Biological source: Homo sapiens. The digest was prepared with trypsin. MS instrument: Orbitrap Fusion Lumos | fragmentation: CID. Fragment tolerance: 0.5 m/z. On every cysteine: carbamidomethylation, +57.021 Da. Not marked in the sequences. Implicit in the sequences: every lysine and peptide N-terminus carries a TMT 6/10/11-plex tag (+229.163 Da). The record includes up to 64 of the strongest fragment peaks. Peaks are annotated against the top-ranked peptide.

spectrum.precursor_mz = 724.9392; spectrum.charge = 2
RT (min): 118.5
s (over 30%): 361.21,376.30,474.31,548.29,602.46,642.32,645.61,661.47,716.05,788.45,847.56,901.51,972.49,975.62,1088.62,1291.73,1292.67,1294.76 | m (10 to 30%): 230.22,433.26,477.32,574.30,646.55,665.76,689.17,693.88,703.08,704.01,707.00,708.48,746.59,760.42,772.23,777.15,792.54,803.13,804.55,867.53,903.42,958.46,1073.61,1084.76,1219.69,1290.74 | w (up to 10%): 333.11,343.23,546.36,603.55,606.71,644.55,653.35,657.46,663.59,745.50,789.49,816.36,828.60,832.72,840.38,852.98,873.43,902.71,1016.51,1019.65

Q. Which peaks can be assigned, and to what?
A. y1 +K 376.30, y2 +T 477.32, y3 +A 548.29, y4 +L 661.47, y5 +W 847.56, y6 +Q 975.62, y7 +L 1088.62, b1 +M 361.21, b2 +L 474.31, b3 +Q 602.46, b4 +W 788.45, b5 +L 901.51, b6 +A 972.49, b7 +T 1073.61, a1 333.11, a3 574.30, a4 760.42, p-18^2+ 716.05, b3 iso1 603.55, b4 iso1 789.49, b5 iso1 902.71

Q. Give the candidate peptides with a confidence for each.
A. MLQWLATK
Probability correct: 0.99

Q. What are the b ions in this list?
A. b1, b2, b3, b4, b5, b6 and b7.